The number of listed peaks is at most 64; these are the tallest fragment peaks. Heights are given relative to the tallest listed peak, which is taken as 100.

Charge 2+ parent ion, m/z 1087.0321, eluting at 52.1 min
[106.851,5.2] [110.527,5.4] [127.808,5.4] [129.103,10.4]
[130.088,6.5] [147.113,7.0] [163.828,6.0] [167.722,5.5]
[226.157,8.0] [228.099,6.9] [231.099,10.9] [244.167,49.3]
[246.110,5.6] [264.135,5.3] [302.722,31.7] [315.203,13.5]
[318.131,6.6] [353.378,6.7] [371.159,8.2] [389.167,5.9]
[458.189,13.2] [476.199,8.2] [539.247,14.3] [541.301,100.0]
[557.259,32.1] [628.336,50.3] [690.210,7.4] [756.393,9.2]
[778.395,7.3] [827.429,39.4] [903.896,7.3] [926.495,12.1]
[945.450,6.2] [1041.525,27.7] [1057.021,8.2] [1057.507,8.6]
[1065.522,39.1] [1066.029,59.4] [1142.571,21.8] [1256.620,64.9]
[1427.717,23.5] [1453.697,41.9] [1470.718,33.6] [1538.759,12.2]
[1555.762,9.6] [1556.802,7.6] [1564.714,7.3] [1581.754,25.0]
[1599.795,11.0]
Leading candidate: TESASVQGR(+0.98)NTDVAQSPEAPK - 0.99
Calculated mass: 2172.0295 Da | Precursor mass error: +9.3 ppm | Backbone bonds with an ion: 16 of 20 | Taxon: Homo sapiens | Residues the ladder does not order: T1-E2, V6-Q7, G8-R9, P17-E18
Ion assignments: 541.30 (y5), 1256.62 (y12), 628.34 (y6), 244.17 (y2), 1453.70 (y14-17), 827.43 (y8), 1470.72 (y14), 557.26 (b6-18), 1041.53 (y10), 1581.75 (y15-17), 1142.57 (y11), 315.20 (y3), 458.19 (b5-18), 926.50 (y9), 231.10 (b2), 129.10 (y1-18), 756.39 (y7), 476.20 (b5), 371.16 (b4-18), 226.16 (y2-18), 147.11 (y1), 228.10 (int(SAS-18)), 318.13 (b3), 130.09 (y1-17), 389.17 (b4), 246.11 (int(SAS))

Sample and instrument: Biological source: Homo sapiens. Conditions of this sample: material: saliva; clinical group: healthy; fraction: 6. Digestion was done with trypsin. The experiment used HCD for fragmentation.